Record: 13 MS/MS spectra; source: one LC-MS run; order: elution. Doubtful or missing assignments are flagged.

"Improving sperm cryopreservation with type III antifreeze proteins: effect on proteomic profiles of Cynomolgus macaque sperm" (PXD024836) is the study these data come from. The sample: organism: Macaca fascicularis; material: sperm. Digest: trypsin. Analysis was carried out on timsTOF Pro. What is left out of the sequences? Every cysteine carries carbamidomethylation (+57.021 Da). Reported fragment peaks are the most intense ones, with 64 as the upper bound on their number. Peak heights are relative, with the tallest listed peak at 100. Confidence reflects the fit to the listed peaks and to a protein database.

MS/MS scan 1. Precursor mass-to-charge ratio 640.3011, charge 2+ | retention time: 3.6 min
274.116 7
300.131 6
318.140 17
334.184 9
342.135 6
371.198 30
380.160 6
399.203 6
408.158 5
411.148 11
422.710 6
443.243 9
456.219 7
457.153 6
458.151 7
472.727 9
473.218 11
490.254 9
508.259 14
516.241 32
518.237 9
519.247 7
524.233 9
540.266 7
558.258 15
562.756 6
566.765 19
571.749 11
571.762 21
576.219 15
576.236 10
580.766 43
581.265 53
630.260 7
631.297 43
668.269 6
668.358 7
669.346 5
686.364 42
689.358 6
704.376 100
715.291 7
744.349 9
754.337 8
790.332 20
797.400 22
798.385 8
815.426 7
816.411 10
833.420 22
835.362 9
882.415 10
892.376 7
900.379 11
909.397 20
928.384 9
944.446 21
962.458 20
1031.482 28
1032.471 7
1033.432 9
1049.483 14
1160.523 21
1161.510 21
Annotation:
| m/z | ion |
|---|---|
| 371.198 | y3 |
| 508.259 | y4 |
| 704.376 | y6 |
| 833.420 | y7 |
| 962.458 | y8 |
| 1031.482 | y9 |
| 516.241 | y9++ |
| 566.765 | y10++ |
| 318.140 | b3 |
| 576.219 | b5 |
| 909.397 | b8 |
| 490.254 | y4-H2O |
| 686.364 | y6-H2O |
| 944.446 | y8-H2O |
| 472.727 | y8-H2O++ |
| 473.218 | y8-NH3++ |
| 558.258 | y10-NH3++ |
| 300.131 | b3-H2O |
| 754.337 | b7-H2O |
| 631.297 | precursor-H2O++ |
| 334.184 | internal-PVH |
Sequence: FTS(-18.01)EEPVHHSK - tentative, 50% / FT(-18.01)SEEPVHHSK - doubtful, 20% / FTSE(-18.01)EPVHHSK - doubtful, 15%
The doubt is over which residue is modified.

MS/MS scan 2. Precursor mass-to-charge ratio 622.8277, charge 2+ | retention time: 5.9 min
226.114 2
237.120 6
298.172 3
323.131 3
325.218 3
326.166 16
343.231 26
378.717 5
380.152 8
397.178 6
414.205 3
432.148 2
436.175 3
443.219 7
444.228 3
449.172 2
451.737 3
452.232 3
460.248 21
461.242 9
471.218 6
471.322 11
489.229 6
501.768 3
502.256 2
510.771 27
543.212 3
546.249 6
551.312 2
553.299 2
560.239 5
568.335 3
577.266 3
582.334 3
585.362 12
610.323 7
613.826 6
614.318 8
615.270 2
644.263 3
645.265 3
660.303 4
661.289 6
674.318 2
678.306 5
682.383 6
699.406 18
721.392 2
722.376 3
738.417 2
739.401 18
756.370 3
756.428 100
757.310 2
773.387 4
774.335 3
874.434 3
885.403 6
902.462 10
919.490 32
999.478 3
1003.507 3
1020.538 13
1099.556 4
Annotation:
| m/z | ion |
|---|---|
| 343.231 | y3 |
| 471.322 | y4 |
| 585.362 | y5 |
| 699.406 | y6 |
| 756.428 | y7 |
| 378.717 | y7++ |
| 919.490 | y8 |
| 460.248 | y8++ |
| 1020.538 | y9 |
| 510.771 | y9++ |
| 326.166 | b3 |
| 489.229 | b4 |
| 546.249 | b5 |
| 774.335 | b7 |
| 999.478 | b9 |
| 325.218 | y3-H2O |
| 568.335 | y5-NH3 |
| 682.383 | y6-NH3 |
| 739.401 | y7-NH3 |
| 902.462 | y8-NH3 |
| 451.737 | y8-NH3++ |
| 1003.507 | y9-NH3 |
| 501.768 | y9-H2O++ |
| 502.256 | y9-NH3++ |
| 471.218 | b4-H2O |
| 757.310 | b7-NH3 |
| 885.403 | b8-NH3 |
| 298.172 | a3 |
| 613.826 | precursor-H2O++ |
| 614.318 | precursor-NH3++ |
| 414.205 | internal-GNNK |
| 436.175 | internal-TYGN |
| 449.172 | internal-YGNN |
Sequence: (-18.01)-EITYGNNKPVK - leaning, 75%

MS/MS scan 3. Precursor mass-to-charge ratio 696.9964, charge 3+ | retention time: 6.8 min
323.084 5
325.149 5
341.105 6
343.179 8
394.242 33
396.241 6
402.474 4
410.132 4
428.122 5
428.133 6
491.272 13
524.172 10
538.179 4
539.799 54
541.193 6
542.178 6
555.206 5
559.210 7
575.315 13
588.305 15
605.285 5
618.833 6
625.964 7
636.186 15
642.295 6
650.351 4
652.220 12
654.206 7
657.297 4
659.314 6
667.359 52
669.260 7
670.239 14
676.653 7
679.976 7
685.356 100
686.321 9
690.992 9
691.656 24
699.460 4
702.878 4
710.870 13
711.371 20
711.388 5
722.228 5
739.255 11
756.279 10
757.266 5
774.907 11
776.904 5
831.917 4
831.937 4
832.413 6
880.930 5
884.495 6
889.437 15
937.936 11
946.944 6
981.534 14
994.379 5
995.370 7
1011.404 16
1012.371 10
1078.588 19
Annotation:
| m/z | ion |
|---|---|
| 588.305 | y5 |
| 685.356 | y6 |
| 343.179 | y6++ |
| 884.495 | y8 |
| 981.534 | y9 |
| 491.272 | y9++ |
| 1078.588 | y10 |
| 539.799 | y10++ |
| 575.315 | y11++ |
| 618.833 | y12++ |
| 667.359 | y13++ |
| 710.870 | y14++ |
| 774.907 | y15++ |
| 831.937 | y16++ |
| 541.193 | b5 |
| 669.260 | b6 |
| 756.279 | b7 |
| 1011.404 | b10 |
| 410.132 | b4-NH3 |
| 524.172 | b5-NH3 |
| 652.220 | b6-NH3 |
| 739.255 | b7-NH3 |
| 994.379 | b10-NH3 |
| 690.992 | precursor-H2O+++ |
| 394.242 | internal-PPAK |
| 711.371 | y14++ isotope |
Sequence: NTNN(-17.03)NQSPSAPPAKPPSTQR - doubtful, 25% / N(-17.03)TNNNQSPSAPPAKPPSTQR - doubtful, 25% / NTN(-17.03)NNQSPSAPPAKPPSTQR - doubtful, 25%
The doubt is over which residue is modified.

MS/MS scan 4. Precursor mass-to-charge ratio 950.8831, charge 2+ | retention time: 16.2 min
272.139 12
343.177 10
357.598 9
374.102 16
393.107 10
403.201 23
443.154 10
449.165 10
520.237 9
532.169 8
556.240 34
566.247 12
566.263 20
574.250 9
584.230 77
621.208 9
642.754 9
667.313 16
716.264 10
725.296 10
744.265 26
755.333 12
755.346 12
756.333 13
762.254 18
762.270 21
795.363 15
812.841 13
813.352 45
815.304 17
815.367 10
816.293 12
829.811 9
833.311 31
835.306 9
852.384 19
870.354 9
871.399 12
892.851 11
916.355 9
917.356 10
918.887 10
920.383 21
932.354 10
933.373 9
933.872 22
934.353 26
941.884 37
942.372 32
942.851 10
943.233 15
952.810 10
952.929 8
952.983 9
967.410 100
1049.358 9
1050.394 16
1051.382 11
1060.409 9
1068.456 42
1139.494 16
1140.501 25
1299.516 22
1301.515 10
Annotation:
| m/z | ion |
|---|---|
| 403.201 | y3 |
| 566.263 | y4 |
| 667.313 | y5 |
| 795.363 | y6 |
| 852.384 | y7 |
| 967.410 | y8 |
| 1068.456 | y9 |
| 1139.494 | y10 |
| 1299.516 | y11 |
| 755.333 | y13++ |
| 812.841 | y14++ |
| 762.270 | b6 |
| 833.311 | b7 |
| 934.353 | b8 |
| 374.102 | b3-H2O |
| 584.230 | b5-H2O |
| 744.265 | b6-H2O |
| 815.304 | b7-H2O |
| 870.354 | b8-CH4SO |
| 916.355 | b8-H2O |
| 918.887 | precursor-CH4SO++ |
| 941.884 | precursor-H2O++ |
| 942.372 | precursor-NH3++ |
| 917.356 | b8-H2O isotope |
Sequence: EM(+15.99)DPICATN(+0.98)GQTYNNR - confident, 99%
PTMs: oxidation on M2 and deamidation on N9
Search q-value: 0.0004

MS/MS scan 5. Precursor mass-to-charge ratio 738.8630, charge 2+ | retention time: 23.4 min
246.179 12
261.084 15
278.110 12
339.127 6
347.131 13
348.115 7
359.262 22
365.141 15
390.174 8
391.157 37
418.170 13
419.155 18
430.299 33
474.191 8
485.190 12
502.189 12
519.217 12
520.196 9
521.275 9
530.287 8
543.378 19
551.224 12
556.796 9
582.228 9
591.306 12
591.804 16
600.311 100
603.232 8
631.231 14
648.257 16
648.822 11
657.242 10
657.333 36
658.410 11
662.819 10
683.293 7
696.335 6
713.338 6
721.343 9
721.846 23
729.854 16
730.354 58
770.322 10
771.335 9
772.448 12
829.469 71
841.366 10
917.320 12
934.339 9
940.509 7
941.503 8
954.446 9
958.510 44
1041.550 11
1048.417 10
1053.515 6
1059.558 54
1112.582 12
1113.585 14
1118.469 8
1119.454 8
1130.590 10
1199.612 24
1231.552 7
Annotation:
| m/z | ion |
|---|---|
| 246.179 | y2 |
| 359.262 | y3 |
| 430.299 | y4 |
| 543.378 | y5 |
| 658.410 | y6 |
| 772.448 | y7 |
| 829.469 | y8 |
| 958.510 | y9 |
| 1041.550 | y10 |
| 521.275 | y10++ |
| 1112.582 | y11 |
| 556.796 | y11++ |
| 1199.612 | y12 |
| 600.311 | y12++ |
| 657.333 | y13++ |
| 278.110 | b2 |
| 365.141 | b3 |
| 519.217 | b5 |
| 648.257 | b6 |
| 934.339 | b9 |
| 1118.469 | b11 |
| 1231.552 | b12 |
| 940.509 | y9-H2O |
| 591.306 | y12-H2O++ |
| 591.804 | y12-NH3++ |
| 648.822 | y13-NH3++ |
| 261.084 | b2-NH3 |
| 347.131 | b3-H2O |
| 348.115 | b3-NH3 |
| 418.170 | b4-H2O |
| 419.155 | b4-NH3 |
| 502.189 | b5-NH3 |
| 631.231 | b6-NH3 |
| 917.320 | b9-NH3 |
| 729.854 | precursor-H2O++ |
| 730.354 | precursor-NH3++ |
| 1113.585 | y11 isotope |
Sequence: YNSAT(-18.01)EGNDIALVK - tentative, 45% / YNS(-18.01)ATEGNDIALVK - doubtful, 15%
The doubt is over which residue is modified.

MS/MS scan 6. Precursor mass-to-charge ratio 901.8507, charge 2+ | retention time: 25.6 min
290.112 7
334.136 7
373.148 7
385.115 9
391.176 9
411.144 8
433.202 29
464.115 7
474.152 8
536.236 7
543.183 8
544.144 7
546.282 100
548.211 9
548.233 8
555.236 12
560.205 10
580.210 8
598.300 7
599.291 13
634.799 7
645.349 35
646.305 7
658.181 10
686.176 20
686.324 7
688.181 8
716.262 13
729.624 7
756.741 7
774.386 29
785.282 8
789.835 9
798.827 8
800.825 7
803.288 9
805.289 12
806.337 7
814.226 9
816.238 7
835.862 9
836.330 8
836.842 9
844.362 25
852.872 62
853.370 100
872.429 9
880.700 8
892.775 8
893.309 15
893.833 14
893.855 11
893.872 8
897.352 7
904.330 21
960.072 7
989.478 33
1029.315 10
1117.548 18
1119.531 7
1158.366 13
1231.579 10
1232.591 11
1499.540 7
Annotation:
| m/z | ion |
|---|---|
| 433.202 | y3 |
| 546.282 | y4 |
| 645.349 | y5 |
| 774.386 | y6 |
| 989.478 | y8 |
| 1117.548 | y9 |
| 1231.579 | y10 |
| 800.825 | y13++ |
| 686.176 | b6 |
| 814.226 | b7 |
| 1029.315 | b9 |
| 1158.366 | b10 |
| 1499.540 | b13 |
| 686.324 | y12-H3PO4++ |
| 474.152 | b5-H3PO4 |
| 716.262 | b7-H3PO4 |
| 803.288 | b8-H3PO4 |
| 658.181 | a6 |
| 852.872 | precursor-H3PO4++ |
| 853.370 | precursor-H3PO4++ isotope |
| 1232.591 | y10 isotope |
Sequence: SDMS(+79.97)ANQSQEVLEER - fairly confident, 90% / S(+79.97)DMSANQSQEVLEER - doubtful, 10%
The doubt is over which residue is modified.
PTMs: phosphorylation on S4
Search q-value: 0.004

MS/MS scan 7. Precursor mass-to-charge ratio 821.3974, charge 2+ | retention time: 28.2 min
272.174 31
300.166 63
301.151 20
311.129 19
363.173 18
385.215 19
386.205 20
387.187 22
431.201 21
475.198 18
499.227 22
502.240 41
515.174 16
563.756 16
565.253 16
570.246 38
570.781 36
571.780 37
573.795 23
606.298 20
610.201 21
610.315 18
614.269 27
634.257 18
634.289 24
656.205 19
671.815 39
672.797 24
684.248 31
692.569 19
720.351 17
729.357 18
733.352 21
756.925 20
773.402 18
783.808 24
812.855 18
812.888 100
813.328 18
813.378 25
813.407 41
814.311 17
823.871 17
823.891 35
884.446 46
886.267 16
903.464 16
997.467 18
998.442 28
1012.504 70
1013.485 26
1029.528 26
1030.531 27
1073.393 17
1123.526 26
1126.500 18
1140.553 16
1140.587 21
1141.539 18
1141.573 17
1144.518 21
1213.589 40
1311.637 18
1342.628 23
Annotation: no assignments
Sequence: not identified

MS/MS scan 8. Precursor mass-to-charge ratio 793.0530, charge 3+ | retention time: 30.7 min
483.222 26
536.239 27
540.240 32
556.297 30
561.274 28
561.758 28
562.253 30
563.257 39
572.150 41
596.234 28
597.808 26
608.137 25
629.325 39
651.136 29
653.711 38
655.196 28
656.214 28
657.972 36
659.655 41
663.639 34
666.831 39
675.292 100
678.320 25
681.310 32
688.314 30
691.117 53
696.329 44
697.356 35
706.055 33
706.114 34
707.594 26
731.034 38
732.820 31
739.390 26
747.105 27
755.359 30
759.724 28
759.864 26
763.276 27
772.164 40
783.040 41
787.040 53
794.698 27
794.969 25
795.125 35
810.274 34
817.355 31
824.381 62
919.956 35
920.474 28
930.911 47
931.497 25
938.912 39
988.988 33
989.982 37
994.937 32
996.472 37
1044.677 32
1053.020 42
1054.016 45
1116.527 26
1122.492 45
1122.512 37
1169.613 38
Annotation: no assignments
Sequence: no reliable match

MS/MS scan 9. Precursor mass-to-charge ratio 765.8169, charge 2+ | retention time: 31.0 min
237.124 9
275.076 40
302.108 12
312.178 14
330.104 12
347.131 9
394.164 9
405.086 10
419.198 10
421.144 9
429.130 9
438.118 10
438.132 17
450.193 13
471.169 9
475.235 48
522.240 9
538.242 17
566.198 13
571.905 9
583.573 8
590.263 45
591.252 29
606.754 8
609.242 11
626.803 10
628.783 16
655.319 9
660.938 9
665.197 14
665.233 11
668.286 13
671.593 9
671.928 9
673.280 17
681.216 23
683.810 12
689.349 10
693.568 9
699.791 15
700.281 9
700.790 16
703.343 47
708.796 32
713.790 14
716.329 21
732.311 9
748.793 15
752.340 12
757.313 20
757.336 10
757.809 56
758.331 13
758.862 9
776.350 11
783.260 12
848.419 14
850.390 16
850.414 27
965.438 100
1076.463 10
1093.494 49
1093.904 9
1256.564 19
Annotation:
| m/z | ion |
|---|---|
| 312.178 | y2 |
| 475.235 | y3 |
| 590.263 | y4 |
| 703.343 | y5 |
| 850.414 | y6 |
| 965.438 | y7 |
| 1093.494 | y8 |
| 1256.564 | y9 |
| 628.783 | y9++ |
| 708.796 | y10++ |
| 275.076 | b2 |
| 566.198 | b4 |
| 681.216 | b5 |
| 1076.463 | y8-NH3 |
| 538.242 | y8-H2O++ |
| 699.791 | y10-H2O++ |
| 700.281 | y10-NH3++ |
| 757.313 | precursor-NH3++ |
Sequence: NCYQN(+0.98)FLDYHR - confident, 99%
PTMs: deamidation on N5
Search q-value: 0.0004

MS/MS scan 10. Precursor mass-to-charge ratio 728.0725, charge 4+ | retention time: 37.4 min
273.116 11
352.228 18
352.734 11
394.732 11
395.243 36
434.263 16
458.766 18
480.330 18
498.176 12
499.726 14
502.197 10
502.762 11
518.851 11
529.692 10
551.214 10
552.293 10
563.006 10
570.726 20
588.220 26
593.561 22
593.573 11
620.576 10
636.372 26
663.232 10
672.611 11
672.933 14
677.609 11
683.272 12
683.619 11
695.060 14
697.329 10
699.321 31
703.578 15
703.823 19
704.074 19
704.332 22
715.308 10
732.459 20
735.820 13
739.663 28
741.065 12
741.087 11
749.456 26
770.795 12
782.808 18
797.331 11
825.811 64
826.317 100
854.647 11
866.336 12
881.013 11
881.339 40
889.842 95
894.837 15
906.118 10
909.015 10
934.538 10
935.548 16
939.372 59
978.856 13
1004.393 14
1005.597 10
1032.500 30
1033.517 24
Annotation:
| m/z | ion |
|---|---|
| 866.336 | y7 |
| 502.197 | y8++ |
| 570.726 | y9++ |
| 825.811 | y13++ |
| 889.842 | y14++ |
| 593.573 | y14+++ |
| 939.372 | y15++ |
| 480.330 | b4 |
| 1032.500 | b9 |
| 273.116 | y2-NH3 |
| 881.339 | y14-NH3++ |
| 636.372 | b6-H3PO4 |
| 749.456 | b7-H3PO4 |
| 934.538 | b9-H3PO4 |
| 703.578 | precursor-H3PO4++++ |
| 703.823 | precursor-H3PO4++++ isotope |
| 704.074 | precursor-H3PO4++++ 2nd isotope |
| 826.317 | y13++ isotope |
Sequence: IRPIS(+79.97)SIGQVQSYMEHHCNNSTDR - tentative, 55% / IRPISS(+79.97)IGQVQSYMEHHCNNSTDR - doubtful, 35%
The doubt is over which residue is modified.

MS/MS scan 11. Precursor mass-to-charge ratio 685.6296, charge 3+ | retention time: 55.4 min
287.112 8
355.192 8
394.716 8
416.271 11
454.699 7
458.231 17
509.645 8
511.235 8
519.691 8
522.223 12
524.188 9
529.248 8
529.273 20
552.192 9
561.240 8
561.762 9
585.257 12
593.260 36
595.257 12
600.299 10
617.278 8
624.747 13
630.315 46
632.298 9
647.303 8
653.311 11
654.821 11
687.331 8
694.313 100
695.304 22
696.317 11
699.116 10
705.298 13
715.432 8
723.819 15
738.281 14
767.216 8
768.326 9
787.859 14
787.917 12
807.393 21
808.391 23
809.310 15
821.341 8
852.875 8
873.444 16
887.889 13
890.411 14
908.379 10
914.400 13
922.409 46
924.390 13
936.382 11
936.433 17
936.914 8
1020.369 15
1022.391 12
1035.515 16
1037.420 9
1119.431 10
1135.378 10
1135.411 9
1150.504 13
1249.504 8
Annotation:
| m/z | ion |
|---|---|
| 522.223 | y4 |
| 593.260 | y5 |
| 694.313 | y6 |
| 807.393 | y7 |
| 936.433 | y8 |
| 1035.515 | y9 |
| 787.859 | y14++ |
| 1020.369 | b9 |
| 1119.431 | b10 |
| 624.747 | b11++ |
| 458.231 | y4-CH4SO |
| 630.315 | y6-CH4SO |
| 585.257 | b6-H3PO4 |
| 922.409 | b9-H3PO4 |
| 511.235 | b10-H3PO4++ |
| 1150.504 | b11-H3PO4 |
| 632.298 | b12-H3PO4++ |
Sequence: IAS(+79.97)EMAHEAVELTAAEM(+15.99)R - leaning, 80%

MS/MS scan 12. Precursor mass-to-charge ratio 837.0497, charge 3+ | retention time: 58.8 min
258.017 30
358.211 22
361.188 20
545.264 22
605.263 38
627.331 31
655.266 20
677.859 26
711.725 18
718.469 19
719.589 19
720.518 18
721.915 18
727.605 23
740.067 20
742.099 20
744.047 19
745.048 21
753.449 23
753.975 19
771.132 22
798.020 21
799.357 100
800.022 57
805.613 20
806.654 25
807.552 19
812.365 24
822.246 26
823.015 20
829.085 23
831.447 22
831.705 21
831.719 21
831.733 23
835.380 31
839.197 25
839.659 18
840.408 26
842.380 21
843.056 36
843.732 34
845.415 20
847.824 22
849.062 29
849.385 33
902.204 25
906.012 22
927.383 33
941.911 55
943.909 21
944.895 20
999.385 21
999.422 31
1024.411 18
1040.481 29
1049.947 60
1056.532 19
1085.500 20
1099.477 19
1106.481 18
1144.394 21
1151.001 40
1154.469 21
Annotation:
| m/z | ion |
|---|---|
| 812.365 | y6 |
| 1040.481 | y8 |
| 941.911 | y15++ |
| 999.422 | y16++ |
| 1049.947 | y17++ |
| 1106.481 | y18++ |
| 799.357 | y20+++ |
| 627.331 | b6 |
Sequence: IPSITDPN(-17.03)FINNCLDAHNEWR - doubtful, 15% / IPSITDPNFIN(-17.03)NCLDAHNEWR - doubtful, 15% / IPSITDPNFINN(-17.03)CLDAHNEWR - doubtful, 10%
The doubt is over which residue is modified.

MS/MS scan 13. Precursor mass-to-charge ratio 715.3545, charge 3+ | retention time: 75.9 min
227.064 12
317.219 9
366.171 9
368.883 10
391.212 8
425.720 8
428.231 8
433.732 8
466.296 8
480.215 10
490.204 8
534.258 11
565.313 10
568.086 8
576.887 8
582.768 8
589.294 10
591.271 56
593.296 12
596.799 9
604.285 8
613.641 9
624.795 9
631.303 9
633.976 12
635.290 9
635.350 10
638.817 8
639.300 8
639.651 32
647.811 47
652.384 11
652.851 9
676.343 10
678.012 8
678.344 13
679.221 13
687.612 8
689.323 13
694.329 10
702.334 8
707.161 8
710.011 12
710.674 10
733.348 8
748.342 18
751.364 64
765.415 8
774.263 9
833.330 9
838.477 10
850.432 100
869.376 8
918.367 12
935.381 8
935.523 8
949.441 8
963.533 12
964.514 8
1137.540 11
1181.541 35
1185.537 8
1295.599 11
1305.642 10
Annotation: no assignments
Sequence: none found